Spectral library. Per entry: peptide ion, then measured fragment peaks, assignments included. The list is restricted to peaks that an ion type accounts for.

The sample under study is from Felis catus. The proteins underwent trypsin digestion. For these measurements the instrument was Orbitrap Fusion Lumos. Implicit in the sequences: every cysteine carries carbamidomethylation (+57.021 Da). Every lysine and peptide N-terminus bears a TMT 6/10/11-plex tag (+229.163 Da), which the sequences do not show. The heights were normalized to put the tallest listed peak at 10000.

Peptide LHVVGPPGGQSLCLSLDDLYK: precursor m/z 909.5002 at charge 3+
376.276 ... 10000 (y1)
620.853 ... 9839 (b11-H2O++)
480.313 ... 8501 (b2)
678.450 ... 7959 (b4)
735.470 ... 6934 (b5)
539.341 ... 5576 (y2)
629.859 ... 5386 (b11++)
230.170 ... 4988 (cleaved tag)
1082.593 ... 4863 (y7)
882.477 ... 4702 (y5)
579.384 ... 4666 (b3)
1195.675 ... 4468 (y8)
677.394 ... 4426 (b12-H2O++)
767.449 ... 3989 (y4)
416.766 ... 3801 (b6++)
110.071 ... 3633 (immonium H)
995.564 ... 3313 (y6)
522.315 ... 3120 (b9++)
309.155 ... 2920 (int. GPPG)
Est. probability: 99%

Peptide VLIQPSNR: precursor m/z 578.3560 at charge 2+
230.170 ... 10000 (cleaved tag)
827.473 ... 7626 (y7)
683.465 ... 7187 (b4)
555.406 ... 5379 (b3)
329.238 ... 4549 (b1)
442.323 ... 4334 (b2)
301.243 ... 3603 (a1)
473.246 ... 2957 (y4)
175.118 ... 2763 (y1)
569.349 ... 2580 (precursor-H2O++)
569.843 ... 2376 (precursor-NH3++)
714.390 ... 1990 (y6)
456.220 ... 1924 (y4-NH3)
272.135 ... 1697 (y2-NH3)
655.469 ... 1057 (a4)
601.303 ... 1027 (y5)
981.585 ... 1025 (b7)
867.551 ... 976 (b6)
112.087 ... 730 (immonium R-NH3)
101.071 ... 633 (immonium Q)
158.092 ... 598 (y1-NH3)
810.452 ... 510 (y7-NH3)
584.279 ... 495 (y5-NH3)
527.409 ... 490 (a3)
583.292 ... 457 (y5-H2O)
Est. probability: 99%

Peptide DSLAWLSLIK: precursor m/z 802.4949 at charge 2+
230.170 ... 10000 (cleaved tag)
376.276 ... 7828 (y1)
616.351 ... 7641 (b4)
545.315 ... 3623 (b3)
689.475 ... 3313 (y4)
489.361 ... 2471 (y2)
432.229 ... 2443 (b2)
345.196 ... 2311 (b1)
1002.546 ... 2248 (b7)
988.637 ... 2161 (y6)
602.442 ... 2094 (y3)
1097.617 ... 2070 (b8-H2O)
915.508 ... 2025 (b6)
984.546 ... 1752 (b7-H2O)
1059.674 ... 1605 (y7)
517.320 ... 1585 (a3)
Est. probability: 99%

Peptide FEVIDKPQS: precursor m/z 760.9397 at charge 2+
833.459 ... 10000 (b5)
230.169 ... 9854 (cleaved tag)
688.417 ... 8983 (y4)
506.280 ... 5654 (b2)
595.861 ... 4691 (b6++)
605.348 ... 4159 (b3)
708.418 ... 3791 (b8++)
718.431 ... 2505 (b4)
751.934 ... 2458 (precursor-H2O++)
377.238 ... 2414 (b1)
803.446 ... 2176 (y5)
1144.640 ... 2065 (y8)
916.526 ... 1960 (y6)
1015.594 ... 1862 (y7)
752.427 ... 1253 (precursor-NH3++)
331.161 ... 1247 (y3)
349.242 ... 1237 (a1)
644.386 ... 1194 (b7++)
577.352 ... 1174 (a3)
478.284 ... 1100 (a2)
786.424 ... 799 (y5-NH3)
226.118 ... 752 (int. PQ)
Est. probability: 99%

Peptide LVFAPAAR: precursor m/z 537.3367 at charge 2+
230.170 ... 10000 (cleaved tag)
731.416 ... 8164 (y7)
660.428 ... 7636 (b4)
343.254 ... 6089 (b1)
175.119 ... 5579 (y1)
120.081 ... 3785 (immonium F)
442.323 ... 3315 (b2)
589.392 ... 3103 (b3)
315.259 ... 2825 (a1)
632.352 ... 2598 (y6)
828.516 ... 2439 (b6)
414.246 ... 1810 (y4)
397.221 ... 1772 (y4-NH3)
485.282 ... 1127 (y5)
Est. probability: 99%

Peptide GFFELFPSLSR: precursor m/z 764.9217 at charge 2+
710.369 ... 10000 (b4)
823.452 ... 8057 (b5)
230.170 ... 7927 (cleaved tag)
970.518 ... 7790 (b6)
175.118 ... 4698 (y1)
120.080 ... 4225 (immonium F)
819.470 ... 3826 (y7)
1095.582 ... 3029 (y9)
434.258 ... 2914 (b2)
755.912 ... 2869 (precursor-H2O++)
706.387 ... 2856 (y6)
542.292 ... 2830 (y5-NH3)
287.191 ... 2807 (b1)
559.317 ... 2449 (y5)
406.264 ... 2204 (a2)
245.123 ... 1958 (y2-NH3)
581.329 ... 1824 (b3)
158.092 ... 1596 (y1-NH3)
948.509 ... 1563 (y8)
Est. probability: 99%